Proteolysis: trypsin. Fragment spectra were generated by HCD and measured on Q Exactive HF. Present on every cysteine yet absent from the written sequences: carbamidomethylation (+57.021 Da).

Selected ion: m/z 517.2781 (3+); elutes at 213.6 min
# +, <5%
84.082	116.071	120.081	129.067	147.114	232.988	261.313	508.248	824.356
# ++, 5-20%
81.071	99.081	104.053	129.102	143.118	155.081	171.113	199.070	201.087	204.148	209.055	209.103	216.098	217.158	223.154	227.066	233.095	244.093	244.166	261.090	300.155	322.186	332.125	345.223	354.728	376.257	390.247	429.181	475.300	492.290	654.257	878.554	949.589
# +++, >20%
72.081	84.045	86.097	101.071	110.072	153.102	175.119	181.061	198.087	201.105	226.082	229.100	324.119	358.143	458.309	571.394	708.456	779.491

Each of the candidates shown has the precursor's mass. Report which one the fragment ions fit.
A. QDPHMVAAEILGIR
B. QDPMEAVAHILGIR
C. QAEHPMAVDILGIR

It's B: QDPMEAVAHILGIR. Ion types: b and y; matched: 5 for A, 12 for B and 4 for C.

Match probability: 99%
Explained peaks:
- 175.119: y1
- 345.223: y3
- 458.309: y4
- 571.394: y5
- 708.456: y6
- 354.728: y6++
- 779.491: y7
- 390.247: y7++
- 878.554: y8
- 949.589: y9
- 475.300: y9++
- 244.093: b2
- 226.082: b2-H2O
- 227.066: b2-NH3
- 324.119: b3-NH3
- 654.257: b6-H2O
- 824.356: b8-H2O
- 101.071: a1
- 216.098: a2
- 143.118: internal AV-CO
- 171.113: internal AV
- 201.087: internal EA
- 201.105: internal PM-CO
- 209.103: internal AH
- 229.100: internal PM
- 233.095: internal ME-CO
- 261.090: internal ME
- 300.155: internal EAV
- 322.186: internal AHI
- 332.125: internal MEA
- 358.143: internal PME
- 429.181: internal PMEA
- 72.081: Imm-V
- 84.045: Imm-E-H2O
- 86.097: Imm-L/I
- 104.053: Imm-M
- 110.072: Imm-H